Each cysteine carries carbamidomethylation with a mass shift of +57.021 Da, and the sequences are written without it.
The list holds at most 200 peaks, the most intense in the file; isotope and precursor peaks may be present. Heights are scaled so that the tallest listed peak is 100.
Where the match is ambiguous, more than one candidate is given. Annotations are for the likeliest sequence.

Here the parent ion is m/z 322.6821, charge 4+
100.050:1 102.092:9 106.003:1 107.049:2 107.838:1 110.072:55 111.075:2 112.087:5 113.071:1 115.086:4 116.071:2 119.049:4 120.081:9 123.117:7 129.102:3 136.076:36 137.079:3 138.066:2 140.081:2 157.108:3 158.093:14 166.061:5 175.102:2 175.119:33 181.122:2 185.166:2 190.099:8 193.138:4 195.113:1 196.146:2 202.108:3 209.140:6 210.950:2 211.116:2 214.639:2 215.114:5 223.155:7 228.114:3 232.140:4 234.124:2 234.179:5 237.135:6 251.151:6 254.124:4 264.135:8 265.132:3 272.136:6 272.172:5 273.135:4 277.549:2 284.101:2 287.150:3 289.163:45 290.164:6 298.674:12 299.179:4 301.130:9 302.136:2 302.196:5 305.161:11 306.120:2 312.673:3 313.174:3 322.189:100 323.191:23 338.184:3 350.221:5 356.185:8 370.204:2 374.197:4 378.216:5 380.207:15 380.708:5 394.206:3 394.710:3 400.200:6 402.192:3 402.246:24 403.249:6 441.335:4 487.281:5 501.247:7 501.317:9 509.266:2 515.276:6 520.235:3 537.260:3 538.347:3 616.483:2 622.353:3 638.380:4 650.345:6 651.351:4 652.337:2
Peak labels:
175.119  y1
232.140  y2
289.163  y3
402.246  y4
501.317  y5
638.380  y6
301.130  b2
400.200  b3
537.260  b4
650.345  b5
394.206  b6^2+
157.108  y1-H2O
158.093  y1-NH3
215.114  y2-NH3
272.136  y3-NH3
273.135  a2
509.266  a4
622.353  a5
209.140  internal HV-CO
223.155  internal HL-CO
237.135  internal HV
251.151  internal HL
350.221  internal VHL
374.197  internal HVH
487.281  internal HVHL
110.072  immonium H
112.087  immonium R-NH3
136.076  immonium Y
111.075  immonium H M+1
137.079  immonium Y M+1
290.164  y3 M+1
302.136  b2 M+1
394.710  b6^2+ M+1
403.249  y4 M+1
651.351  b5 M+1
Proposed sequence: YHVHLHVLGGR
Confidence in the match: very strong
PTMs: none; Elemental formula: C59H90N20O13; Calculated mass: 1286.6996 Da; Share of listed intensity explained: 50%; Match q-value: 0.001; Organism: Homo sapiens; Cleavage: one end was not made by the enzyme; Order not shown by the fragments: Y1-H2

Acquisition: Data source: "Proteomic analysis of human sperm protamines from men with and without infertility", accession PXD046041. Sample organism: Homo sapiens. Experimental condition: material: sperm; extract: acid-extracted protamines, gel bands of protamine 1 and 2. Proteolysis was carried out with trypsin. What were the spectra measured on? Orbitrap Fusion Lumos.